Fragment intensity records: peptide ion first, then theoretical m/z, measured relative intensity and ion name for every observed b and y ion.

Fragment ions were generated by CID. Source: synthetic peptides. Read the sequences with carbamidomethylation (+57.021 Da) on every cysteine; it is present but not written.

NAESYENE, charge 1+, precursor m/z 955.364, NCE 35
315.130 : 3 b3
391.146 : 6 y3
402.162 : 8 b4
554.209 : 32 y4
565.225 : 23 b5
641.241 : 65 y5
694.268 : 100 b6
770.284 : 57 y6
808.311 : 85 b7
841.321 : 22 y7

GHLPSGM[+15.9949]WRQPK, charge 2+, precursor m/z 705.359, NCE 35
244.166 : 2 y2
308.172 : 37 b3
431.224 : 2 y6^2
519.751 : 7 b9^2
528.325 : 5 y4
551.777 : 16 y9^2
583.780 : 7 b10^2
608.319 : 42 y10^2
632.306 : 14 b11^2
676.848 : 5 y11^2
696.313 : 100 b7
714.405 : 2 y5
882.393 : 2 b8
918.461 : 5 y7
1005.493 : 2 y8
1038.494 : 28 b9
1102.546 : 77 y9
1166.552 : 7 b10
1215.630 : 7 y10
1263.605 : 2 b11

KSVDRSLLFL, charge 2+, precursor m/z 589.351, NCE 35
279.170 : 16 y2
392.254 : 2 y3
393.727 : 3 b7^2
430.230 : 7 b4
450.269 : 25 b8^2
505.338 : 1 y4
523.803 : 100 b9^2
525.303 : 1 y9^2
673.363 : 1 b6
748.472 : 12 y6
786.447 : 10 b7
863.499 : 4 y7
899.531 : 27 b8
962.567 : 7 y8
1046.599 : 2 b9
1049.599 : 28 y9

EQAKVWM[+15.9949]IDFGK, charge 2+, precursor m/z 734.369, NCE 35
351.203 : 83 y3
457.241 : 8 b4
466.230 : 25 y4
556.309 : 25 b5
570.299 : 8 y9^2
579.314 : 17 y5
605.818 : 42 y10^2
661.316 : 17 b11^2
669.847 : 50 y11^2
726.349 : 92 y6
912.428 : 100 y7
1002.508 : 17 b8
1011.497 : 75 y8
1117.535 : 67 b9
1139.592 : 17 y9
1210.629 : 17 y10
1264.603 : 8 b10
1321.625 : 8 b11

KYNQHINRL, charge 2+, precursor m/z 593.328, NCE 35
288.203 : 6 y2
292.166 : 5 b2
326.698 : 1 y5^2
390.727 : 1 y6^2
402.246 : 35 y3
406.208 : 4 b3
447.749 : 15 y7^2
515.330 : 37 y4
527.781 : 51 b8^2
529.281 : 100 y8^2
534.267 : 6 b4
652.389 : 47 y5
671.326 : 11 b5
780.448 : 18 y6
784.410 : 16 b6
894.490 : 43 y7
898.453 : 4 b7
1057.554 : 21 y8

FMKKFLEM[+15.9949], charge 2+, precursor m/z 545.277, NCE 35
166.053 : 13 y1
279.116 : 11 b2
295.096 : 9 y2
398.233 : 4 b6^2
406.223 : 40 y6^2
408.180 : 9 y3
462.754 : 17 b7^2
471.743 : 53 y7^2
535.306 : 6 b4
555.248 : 6 y4
682.375 : 9 b5
683.343 : 49 y5
795.459 : 21 b6
811.438 : 100 y6
924.501 : 38 b7
942.479 : 9 y7